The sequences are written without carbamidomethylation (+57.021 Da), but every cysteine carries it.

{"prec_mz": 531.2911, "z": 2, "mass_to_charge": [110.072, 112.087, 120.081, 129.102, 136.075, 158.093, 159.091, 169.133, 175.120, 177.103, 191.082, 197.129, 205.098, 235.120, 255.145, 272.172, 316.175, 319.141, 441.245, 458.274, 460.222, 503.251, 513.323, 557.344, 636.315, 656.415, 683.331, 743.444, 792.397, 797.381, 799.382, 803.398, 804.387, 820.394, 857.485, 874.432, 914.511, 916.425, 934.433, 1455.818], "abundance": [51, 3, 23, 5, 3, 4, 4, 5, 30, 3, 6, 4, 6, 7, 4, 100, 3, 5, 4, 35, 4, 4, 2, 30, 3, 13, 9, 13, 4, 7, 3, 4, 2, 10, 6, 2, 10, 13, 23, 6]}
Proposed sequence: FGNSVVPVSR
Match probability: 99%
Modified residues: none; Monoisotopic mass: 1060.5665 Da; Precursor error: +1.0 ppm; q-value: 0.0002; Protein's organism: Streptomyces rimosus; Measured neutral mass: 1060.568 Da
Labelled peaks: y1 175.120, y4 458.274, y5 557.344, y6 656.415, y7 743.444, y8 857.485, y9 914.511, b2 205.098, b3 319.141, y1-NH3 158.093, y4-NH3 441.245, a2 177.103, imm R-NH3 112.087, imm F 120.081

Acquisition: The material is from Streptomyces rimosus subsp. rimosus. Sample conditions: material: cells. Digestion protease: trypsin. Spectra from Q Exactive HF. Processing: isotope clusters collapsed and converted to charge 1; other peaks left as measured.